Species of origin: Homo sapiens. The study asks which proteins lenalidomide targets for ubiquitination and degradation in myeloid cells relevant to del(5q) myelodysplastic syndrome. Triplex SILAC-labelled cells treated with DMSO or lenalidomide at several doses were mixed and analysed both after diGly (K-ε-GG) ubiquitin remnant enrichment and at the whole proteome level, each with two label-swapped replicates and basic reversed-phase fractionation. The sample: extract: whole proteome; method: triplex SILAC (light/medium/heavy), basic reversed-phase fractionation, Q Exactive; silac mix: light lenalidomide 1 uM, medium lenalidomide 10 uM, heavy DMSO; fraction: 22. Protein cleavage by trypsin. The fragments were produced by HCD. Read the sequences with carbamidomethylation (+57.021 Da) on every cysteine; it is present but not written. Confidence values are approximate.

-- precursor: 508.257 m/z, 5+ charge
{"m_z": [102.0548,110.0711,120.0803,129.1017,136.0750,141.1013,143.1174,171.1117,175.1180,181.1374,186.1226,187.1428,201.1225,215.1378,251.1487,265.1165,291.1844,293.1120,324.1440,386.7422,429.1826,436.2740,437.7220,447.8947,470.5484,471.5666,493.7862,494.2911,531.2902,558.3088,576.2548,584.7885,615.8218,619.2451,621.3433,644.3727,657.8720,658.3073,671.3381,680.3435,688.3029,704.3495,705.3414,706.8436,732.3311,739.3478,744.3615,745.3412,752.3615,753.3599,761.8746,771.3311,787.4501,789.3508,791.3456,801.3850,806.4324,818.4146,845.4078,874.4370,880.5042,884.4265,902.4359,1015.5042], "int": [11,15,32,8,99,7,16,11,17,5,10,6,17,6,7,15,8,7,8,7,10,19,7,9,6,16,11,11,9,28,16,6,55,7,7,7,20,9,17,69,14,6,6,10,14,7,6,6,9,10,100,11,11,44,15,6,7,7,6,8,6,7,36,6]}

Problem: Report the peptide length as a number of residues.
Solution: Number of residues: 21.

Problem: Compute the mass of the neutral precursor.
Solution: That works out to 2536.249 Da: (m/z − 1.00728) × 5.

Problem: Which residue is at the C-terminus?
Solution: Arginine (R).

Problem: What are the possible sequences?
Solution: {"LGLMRDDTIYEDEDVKEAIRR": "99%"}

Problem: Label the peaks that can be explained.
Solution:
102.0548	E immonium
136.0750	Y immonium
143.1174	a2
171.1117	b2
175.1180	y1
187.1428	internal TI-CO
215.1378	internal TI
265.1165	internal YE-CO
291.1844	y7^3
293.1120	internal YE
386.7422	y6^2
436.2740	y7^2
493.7862	y8^2
494.2911	y8^2 13C
558.3088	y9^2
615.8218	y10^2
644.3727	y5
671.3381	y11-H2O^2
680.3435	y11^2
753.3599	y12-NH3^2
761.8746	y12^2
801.3850	b7
818.4146	y13^2
874.4370	a8
884.4265	b8-H2O
902.4359	b8

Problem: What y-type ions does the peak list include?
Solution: y1, y5, y6, y7, y8, y9, y10, y11, y12 and y13.